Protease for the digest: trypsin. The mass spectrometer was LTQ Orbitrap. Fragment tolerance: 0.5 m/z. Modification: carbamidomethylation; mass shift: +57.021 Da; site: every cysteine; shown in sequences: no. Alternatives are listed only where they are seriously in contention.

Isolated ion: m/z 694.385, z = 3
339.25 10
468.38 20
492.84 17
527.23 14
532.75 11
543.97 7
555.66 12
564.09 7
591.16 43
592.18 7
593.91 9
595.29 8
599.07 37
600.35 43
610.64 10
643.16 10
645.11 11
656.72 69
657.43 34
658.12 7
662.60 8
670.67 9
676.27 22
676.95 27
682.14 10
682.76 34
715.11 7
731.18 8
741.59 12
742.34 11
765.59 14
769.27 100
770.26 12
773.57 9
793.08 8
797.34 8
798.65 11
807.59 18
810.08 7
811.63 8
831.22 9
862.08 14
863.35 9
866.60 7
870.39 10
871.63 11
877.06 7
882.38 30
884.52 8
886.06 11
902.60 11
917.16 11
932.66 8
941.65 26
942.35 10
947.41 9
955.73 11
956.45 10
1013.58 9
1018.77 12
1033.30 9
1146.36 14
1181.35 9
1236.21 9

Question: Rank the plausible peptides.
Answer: AQETLQQLTSVLGLMESVK(+6) 0.99

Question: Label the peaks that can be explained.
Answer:
mz,ion
339.25,y3 +SVK(+6)
468.38,y4 +E
599.07,y5 +M
769.27,y7 +GL
882.38,y8 +L
877.06,y16++
941.65,y17++ +E
1013.58,b9
600.35,b11++ +SV
656.72,b12++ +L
742.34,b14++ +GL
807.59,b15++ +M
591.16,b11-H2O++
676.27,b13-H2O++
770.26,y7 isotope